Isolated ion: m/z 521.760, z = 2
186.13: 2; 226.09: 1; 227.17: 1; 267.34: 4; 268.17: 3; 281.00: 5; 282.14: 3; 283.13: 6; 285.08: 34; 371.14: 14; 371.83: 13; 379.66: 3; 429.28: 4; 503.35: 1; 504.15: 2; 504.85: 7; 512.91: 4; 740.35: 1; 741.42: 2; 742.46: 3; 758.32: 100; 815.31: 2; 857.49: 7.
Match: NAVPEDIER [0.90]
Matched intensity: 76%; Bonds covered: 2 of 8; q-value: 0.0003; Observed mass: 1041.505 Da
Annotated peaks: {"186.13": "b2", "285.08": "b3", "371.14": "y6-H2O²⁺ or y6-NH3²⁺", "379.66": "y6²⁺", "429.28": "y7²⁺", "512.91": "prec-H2O²⁺", "740.35": "y6-H2O", "758.32": "y6", "857.49": "y7"}

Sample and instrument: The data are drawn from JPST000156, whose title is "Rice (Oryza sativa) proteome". Source organism: Oryza sativa. The sample: material: undifferentiated cultured cells; extract: tryptic digest; fraction: IEF fraction 1. The protease used was trypsin. Data acquired on LTQ Orbitrap. Fragment masses are of low resolution, good to about 0.5 m/z.